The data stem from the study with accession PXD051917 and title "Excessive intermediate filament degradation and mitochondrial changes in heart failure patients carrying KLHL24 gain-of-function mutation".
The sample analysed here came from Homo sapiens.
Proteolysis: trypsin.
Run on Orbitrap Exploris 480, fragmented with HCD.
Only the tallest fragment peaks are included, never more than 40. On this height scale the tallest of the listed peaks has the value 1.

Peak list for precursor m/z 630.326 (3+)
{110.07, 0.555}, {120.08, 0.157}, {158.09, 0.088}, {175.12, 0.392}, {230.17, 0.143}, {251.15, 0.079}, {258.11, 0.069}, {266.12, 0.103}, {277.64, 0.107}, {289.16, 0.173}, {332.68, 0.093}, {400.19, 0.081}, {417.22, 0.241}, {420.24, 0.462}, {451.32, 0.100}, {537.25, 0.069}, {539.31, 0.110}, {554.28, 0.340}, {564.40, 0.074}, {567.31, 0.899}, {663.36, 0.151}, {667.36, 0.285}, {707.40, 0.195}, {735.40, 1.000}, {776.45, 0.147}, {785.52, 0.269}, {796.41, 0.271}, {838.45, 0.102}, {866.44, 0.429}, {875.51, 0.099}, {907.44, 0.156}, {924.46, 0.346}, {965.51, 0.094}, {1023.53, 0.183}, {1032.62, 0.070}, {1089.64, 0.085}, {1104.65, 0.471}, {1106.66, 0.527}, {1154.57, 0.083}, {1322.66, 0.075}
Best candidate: (tmtpro)-DFPAMVQELHQGGR - very strong, 99%
Mods: a TMTpro tag on the N-terminus
Elemental formula: C76[13C]7H130N22[15N]2O24S
Share of listed intensity explained: 76%
Bonds covered: 11 of 13
Protein: Lysosomal alpha-glucosidase (GAA, P10253)
Location: 423-436
Organism: Homo sapiens
Measured neutral mass: 1887.956 Da
Order taken from the database: P3-A4
Annotation:
{110.07, 0.555} immonium H, {120.08, 0.157} immonium F, {158.09, 0.088} y1-NH3, {175.12, 0.392} y1, {230.17, 0.143} unassigned, {251.15, 0.079} internal-LH, {258.11, 0.069} internal-QE, {266.12, 0.103} internal-HQ, {277.64, 0.107} y5²⁺, {289.16, 0.173} y3, {332.68, 0.093} unassigned, {400.19, 0.081} y4-NH3, {417.22, 0.241} y4, {420.24, 0.462} b1, {451.32, 0.100} unassigned, {537.25, 0.069} y5-NH3, {539.31, 0.110} a2, {554.28, 0.340} y5, {564.40, 0.074} unassigned, {567.31, 0.899} b2, {663.36, 0.151} unassigned, {667.36, 0.285} y6, {707.40, 0.195} a4, {735.40, 1.000} b4, {776.45, 0.147} unassigned, {785.52, 0.269} unassigned, {796.41, 0.271} y7, {838.45, 0.102} a5, {866.44, 0.429} b5, {875.51, 0.099} unassigned, {907.44, 0.156} y8-NH3, {924.46, 0.346} y8, {965.51, 0.094} b6, {1023.53, 0.183} y9, {1032.62, 0.070} unassigned, {1089.64, 0.085} unassigned, {1104.65, 0.471} unassigned, {1106.66, 0.527} unassigned, {1154.57, 0.083} y10, {1322.66, 0.075} y12